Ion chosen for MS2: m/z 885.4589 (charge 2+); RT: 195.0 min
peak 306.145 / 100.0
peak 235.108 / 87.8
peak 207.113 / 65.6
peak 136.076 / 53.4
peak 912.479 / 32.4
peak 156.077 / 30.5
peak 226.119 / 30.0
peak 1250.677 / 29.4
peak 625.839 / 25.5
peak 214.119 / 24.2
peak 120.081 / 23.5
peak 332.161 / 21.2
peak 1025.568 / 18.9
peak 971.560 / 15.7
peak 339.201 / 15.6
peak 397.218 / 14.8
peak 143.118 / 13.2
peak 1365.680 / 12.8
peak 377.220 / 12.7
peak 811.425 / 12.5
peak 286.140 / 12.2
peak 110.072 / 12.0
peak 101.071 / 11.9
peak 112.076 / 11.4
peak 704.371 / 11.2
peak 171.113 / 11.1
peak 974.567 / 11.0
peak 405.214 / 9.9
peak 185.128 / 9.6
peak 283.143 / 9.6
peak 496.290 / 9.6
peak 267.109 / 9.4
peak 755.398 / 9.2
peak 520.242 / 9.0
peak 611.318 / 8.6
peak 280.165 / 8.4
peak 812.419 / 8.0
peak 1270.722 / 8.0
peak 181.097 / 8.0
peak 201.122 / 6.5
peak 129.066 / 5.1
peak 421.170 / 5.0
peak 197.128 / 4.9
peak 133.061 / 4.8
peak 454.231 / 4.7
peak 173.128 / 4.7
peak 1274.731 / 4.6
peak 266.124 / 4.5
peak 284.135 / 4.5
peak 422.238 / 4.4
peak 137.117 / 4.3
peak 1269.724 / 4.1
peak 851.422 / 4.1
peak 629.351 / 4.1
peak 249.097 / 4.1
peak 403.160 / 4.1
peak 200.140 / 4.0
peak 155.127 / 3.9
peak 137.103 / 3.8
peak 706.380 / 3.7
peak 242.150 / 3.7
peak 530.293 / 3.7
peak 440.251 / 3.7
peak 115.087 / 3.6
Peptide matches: {"SFAVDPQITSLDVLQH": 0.99}
Modified residues: none
Precursor mass error: +2.1 ppm
Bond coverage: 12 of 15
Protein match: TBC1 domain family member 25 (TBC1D25, Q3MII6)
Residues: 53-68
Organism: Homo sapiens
Ions assigned:
306.15 b3
235.11 b2
207.11 a2
912.48 y8
156.08 y1
226.12 int(PQ)
1250.68 y11
625.84 y11(2+)
120.08 imm. F
1025.57 y9
339.20 int(PQI)
397.22 y3
143.12 int(AV-CO)
1365.68 y12
377.22 a4
811.43 y7
286.14 int(AVD)
110.07 imm. H
101.07 imm. Q
171.11 int(AV)
405.21 b4
496.29 y4
267.11 y2-NH3
520.24 b5
611.32 y5
201.12 int(SL)
454.23 int(DPQI)
173.13 int(SL-CO)
266.12 y2-H2O
284.14 y2
706.38 y6-H2O
242.15 int(QI)
440.25 int(PQIT)

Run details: Species of origin: Homo sapiens. Sample conditions: material: formalin-fixed paraffin-embedded tumor tissue; clinical group: diffuse large B-cell lymphoma; mixed: patient tumor and super-SILAC cell line standard; extract: tryptic peptides, strong anion exchange fractionation. Ions fragmented via HCD.